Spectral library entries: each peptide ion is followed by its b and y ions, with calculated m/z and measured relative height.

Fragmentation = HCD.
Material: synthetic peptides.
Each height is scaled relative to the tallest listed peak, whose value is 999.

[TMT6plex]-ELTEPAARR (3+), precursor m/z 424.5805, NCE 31
175.119 160 <y1>, 285.677 999 <y5++>, 331.220 20 <y2>, 359.213 100 <b1>, 400.722 20 <y7++>
402.257 40 <y3>, 457.264 80 <y8++>, 472.297 160 <b2>, 473.294 70 <y4>, 549.311 60 <b8++>
570.347 110 <y5>, 573.345 200 <b3>, 702.387 350 <b4>

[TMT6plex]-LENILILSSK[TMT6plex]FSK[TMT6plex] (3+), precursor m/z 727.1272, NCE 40
343.254 500 <b1>, 376.276 749 <y1>, 463.308 410 <y2>, 472.297 535 <b2>, 484.321 89 <y4++>
527.837 178 <y5++>, 571.353 268 <y6++>, 586.340 910 <b3>, 610.376 410 <y3>, 627.895 250 <y7++>
684.437 196 <y8++>, 699.424 874 <b4>, 740.979 232 <y9++>, 785.503 143 <b10++>, 797.521 89 <y10++>
812.508 999 <b5>, 854.542 89 <y11++>, 859.037 36 <b11++>, 919.064 107 <y12++>, 925.592 535 <b6>
967.634 107 <y4>, 1038.676 250 <b7>, 1054.666 161 <y5>, 1125.708 107 <b8>, 1141.698 428 <y6>
1212.740 107 <b9>, 1254.782 357 <y7>, 1367.866 214 <y8>, 1480.950 125 <y9>

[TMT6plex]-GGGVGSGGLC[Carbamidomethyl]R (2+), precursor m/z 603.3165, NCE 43
175.119 999 <y1>, 287.192 90 <b1>, 335.150 80 <y2>, 344.213 70 <b2>, 401.235 230 <b3>
500.303 270 <b4>, 557.324 260 <b5>, 562.277 70 <y5>, 644.357 130 <b6>, 701.378 150 <b7>
706.330 190 <y7>, 758.399 849 <b8>, 862.420 100 <y9>, 871.484 210 <b9>, 919.441 90 <y10>

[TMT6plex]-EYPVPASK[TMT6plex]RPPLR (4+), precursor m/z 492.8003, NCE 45
175.119 360 <y1>, 288.203 10 <y2>, 359.213 619 <b1>, 385.256 50 <y3>, 417.601 40 <y9+++>
482.309 200 <y4>, 482.975 20 <y11+++>, 496.298 10 <b9+++>, 522.276 999 <b2>, 577.372 10 <y8++>
619.329 60 <b3>, 625.898 130 <y9++>, 675.433 10 <y10++>, 718.397 60 <b4>, 723.959 40 <y11++>
805.491 20 <y12++>

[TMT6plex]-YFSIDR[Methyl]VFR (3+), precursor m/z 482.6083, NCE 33
175.119 310 <y1>, 296.190 999 <y4++>, 322.187 110 <y2>, 353.703 30 <y5++>, 393.234 170 <b1>
410.245 30 <y6++>, 421.256 220 <y3>, 453.761 50 <y7++>, 513.284 160 <b6++>, 527.296 190 <y8++>
540.302 200 <b2>, 562.819 120 <b7++>, 591.373 30 <y4>, 627.334 400 <b3>, 636.353 250 <b8++>
740.418 50 <b4>, 855.445 300 <b5>

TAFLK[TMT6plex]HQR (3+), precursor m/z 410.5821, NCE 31
173.092 160 <b2>, 175.119 170 <y1>, 220.622 50 <y3++>, 303.178 70 <y2>, 320.160 40 <b3>
399.251 280 <y4++>, 440.236 160 <y3>, 455.793 420 <y5++>, 529.327 999 <y6++>, 564.846 340 <y7++>

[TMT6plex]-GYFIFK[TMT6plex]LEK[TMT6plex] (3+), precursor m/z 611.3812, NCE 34
287.192 210 <b1>, 376.276 929 <y1>, 450.255 300 <b2>, 488.334 290 <y4++>, 505.318 340 <y2>
561.868 529 <y5++>, 597.323 320 <b3>, 607.871 929 <b6++>, 618.402 999 <y3>, 664.413 390 <b7++>
691.944 460 <y7++>, 710.407 280 <b4>, 728.934 490 <b8++>, 773.476 240 <y8++>, 857.476 160 <b5>

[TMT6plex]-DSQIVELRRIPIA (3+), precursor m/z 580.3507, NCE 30
203.139 10 <y2>, 300.192 150 <y3>, 345.197 90 <b1>, 363.243 10 <y6++>, 413.276 30 <y4>
419.785 999 <y7++>, 432.229 10 <b2>, 484.306 10 <y8++>, 560.288 260 <b3>, 569.377 40 <y5>
585.838 70 <b8++>, 590.382 20 <y10++>, 654.411 20 <y11++>, 663.888 70 <b9++>, 673.372 190 <b4>
697.928 230 <y12++>, 720.430 20 <b10++>, 772.440 70 <b5>, 901.483 180 <b6>

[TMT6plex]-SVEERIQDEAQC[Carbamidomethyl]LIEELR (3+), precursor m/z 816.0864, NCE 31
175.119 280 <y1>, 288.203 669 <y2>, 317.202 50 <b1>, 415.732 130 <b5++>, 416.271 40 <b2>
417.246 160 <y3>, 536.303 70 <b7++>, 545.313 460 <b3>, 566.295 10 <y9++>, 593.817 999 <b8++>
658.338 230 <b9++>, 659.372 100 <y5>, 674.356 80 <b4>, 693.857 70 <b10++>, 757.886 150 <b11++>
772.456 90 <y6>, 837.901 210 <b12++>, 886.952 110 <y14++>, 894.443 270 <b13++>, 932.487 120 <y7>
950.985 230 <b14++>, 951.473 529 <y15++>, 1015.507 300 <b15++>, 1015.994 350 <y16++>, 1060.546 80 <y8>
1065.528 60 <y17++>, 1080.028 589 <b16++>, 1131.583 150 <y9>, 1136.570 130 <b17++>, 1186.627 20 <b8>
1260.625 390 <y10>, 1375.652 60 <y11>, 1386.706 10 <b10>, 1503.711 20 <y12>, 1616.795 30 <y13>

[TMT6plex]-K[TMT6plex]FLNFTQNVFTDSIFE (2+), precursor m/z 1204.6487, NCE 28
295.129 143 <y2>, 408.213 20 <y3>, 495.245 20 <y4>, 587.428 92 <b1>, 711.320 82 <y6>
726.424 275 <b8++>, 734.497 41 <b2>, 775.958 744 <b9++>, 847.581 82 <b3>, 849.493 571 <b10++>
858.388 92 <y7>, 900.016 357 <b11++>, 957.530 989 <b12++>, 961.624 71 <b4>, 1001.046 999 <b13++>
1057.588 714 <b14++>, 1108.692 82 <b5>, 1131.122 479 <b15++>, 1209.740 82 <b6>, 1300.606 10 <y11>
1337.798 71 <b7>, 1451.841 41 <b8>, 1550.910 112 <b9>, 1697.978 41 <b10>